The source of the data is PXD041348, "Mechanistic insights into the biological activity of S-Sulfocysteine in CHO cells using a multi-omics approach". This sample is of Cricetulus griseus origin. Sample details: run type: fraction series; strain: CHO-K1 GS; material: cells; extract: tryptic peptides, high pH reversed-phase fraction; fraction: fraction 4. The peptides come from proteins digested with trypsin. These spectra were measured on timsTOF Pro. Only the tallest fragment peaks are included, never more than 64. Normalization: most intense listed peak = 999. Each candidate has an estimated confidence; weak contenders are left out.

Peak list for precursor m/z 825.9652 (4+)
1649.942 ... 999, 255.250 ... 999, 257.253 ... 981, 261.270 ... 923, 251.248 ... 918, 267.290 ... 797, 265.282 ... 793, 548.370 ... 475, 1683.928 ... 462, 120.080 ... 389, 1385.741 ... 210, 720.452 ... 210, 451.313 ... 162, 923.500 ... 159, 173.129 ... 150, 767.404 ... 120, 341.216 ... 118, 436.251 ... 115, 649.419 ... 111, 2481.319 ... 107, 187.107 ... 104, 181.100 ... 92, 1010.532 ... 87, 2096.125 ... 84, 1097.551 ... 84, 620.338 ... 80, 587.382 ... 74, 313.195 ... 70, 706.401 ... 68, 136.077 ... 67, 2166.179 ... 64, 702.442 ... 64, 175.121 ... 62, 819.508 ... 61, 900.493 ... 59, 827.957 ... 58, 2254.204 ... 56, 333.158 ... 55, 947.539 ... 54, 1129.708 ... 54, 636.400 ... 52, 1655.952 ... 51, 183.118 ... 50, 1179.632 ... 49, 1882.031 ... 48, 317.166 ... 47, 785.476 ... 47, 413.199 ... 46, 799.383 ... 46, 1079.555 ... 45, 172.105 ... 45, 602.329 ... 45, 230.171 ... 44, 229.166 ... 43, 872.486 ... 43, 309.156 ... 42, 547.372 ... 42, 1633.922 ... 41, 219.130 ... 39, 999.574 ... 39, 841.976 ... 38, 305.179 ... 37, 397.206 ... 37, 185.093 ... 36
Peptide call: (tmtpro)-MPSFGVSAP(ox)GK(tmtpro)PTVDASLEVASPK(tmtpro) (confidence 0.90)
Mods: a TMTpro tag on the N-terminus, oxidation on P9, a TMTpro tag on K11 and a TMTpro tag on K24
Formula: C129[13C]21H245N29[15N]6O44S
Calculated monoisotopic mass: 3299.8257 Da
Explained intensity: 20%
Bond coverage: 11 of 23
Source protein: Protein AHNAK2 isoform X2 (Ahnak2, A0A9J7FZR3)
Protein's organism: Cricetulus griseus
Observed mass: 3299.832 Da
Peaks accounted for:
120.08: immonium F
436.25: b1
451.31: y1
548.37: y2
602.33: b3-H2O
620.34: b3
767.40: b4
923.50: b6
1010.53: b7
1683.93: b11
1882.03: b13
2096.13: b15
2254.20: b17